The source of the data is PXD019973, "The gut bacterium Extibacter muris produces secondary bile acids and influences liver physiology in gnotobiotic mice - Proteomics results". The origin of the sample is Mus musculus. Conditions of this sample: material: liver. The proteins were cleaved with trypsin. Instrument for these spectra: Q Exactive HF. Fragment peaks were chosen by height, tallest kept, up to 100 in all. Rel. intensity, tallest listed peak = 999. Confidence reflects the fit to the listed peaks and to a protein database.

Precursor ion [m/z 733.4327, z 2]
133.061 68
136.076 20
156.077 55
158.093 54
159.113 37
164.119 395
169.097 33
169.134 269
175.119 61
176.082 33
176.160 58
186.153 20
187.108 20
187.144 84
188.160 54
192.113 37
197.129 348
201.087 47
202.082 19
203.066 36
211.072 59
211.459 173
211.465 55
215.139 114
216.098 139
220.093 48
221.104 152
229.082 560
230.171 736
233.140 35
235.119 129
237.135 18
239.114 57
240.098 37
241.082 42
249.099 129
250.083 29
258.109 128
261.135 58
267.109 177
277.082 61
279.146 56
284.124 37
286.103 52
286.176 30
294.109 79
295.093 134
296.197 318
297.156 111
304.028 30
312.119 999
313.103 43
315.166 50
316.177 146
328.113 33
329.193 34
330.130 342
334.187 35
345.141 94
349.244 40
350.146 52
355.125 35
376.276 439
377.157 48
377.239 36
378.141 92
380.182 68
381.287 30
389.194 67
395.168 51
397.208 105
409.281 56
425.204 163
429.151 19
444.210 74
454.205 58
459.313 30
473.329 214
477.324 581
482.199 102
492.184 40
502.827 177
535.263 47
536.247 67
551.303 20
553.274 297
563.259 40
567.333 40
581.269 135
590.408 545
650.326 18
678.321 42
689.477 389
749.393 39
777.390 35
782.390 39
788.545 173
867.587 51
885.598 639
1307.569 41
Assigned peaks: a_2 at 159.11; b_2-H2O at 169.10; b_2 at 187.11; cleaved tag at 230.17; int PVV at 296.20; b_3-H2O at 297.16; b_3 at 315.17; int HPV at 334.19; int SQE at 345.14; y_1 at 376.28; int QEH-H2O at 377.16; int QEH at 395.17; int PVVL at 409.28; b_4 at 444.21; y_2-H2O at 459.31; y_2 at 477.32; int SQEH at 482.20; y_7-H2O++ at 502.83; a_5 at 553.27; b_5-H2O at 563.26; b_5 at 581.27; y_3 at 590.41; a_6 at 650.33; b_6 at 678.32; y_4 at 689.48; a_7 at 749.39; b_7 at 777.39; y_5 at 788.55; y_6-H2O at 867.59; y_6 at 885.60
Leading candidate: VSQEHPVVLTK[+229.1629]
Estimated probability: 99%
Modifications: a TMT 6/10/11-plex tag on K11
Theoretical neutral mass: 1464.8503 Da
Error: +0.4 ppm
Share of listed intensity explained: 43%
Protein match: Carbamoyl-phosphate synthase [ammonia], mitochondrial (Cps1, Q8C196)
Taxon: Mus musculus
Order not shown by the fragments: V1-S2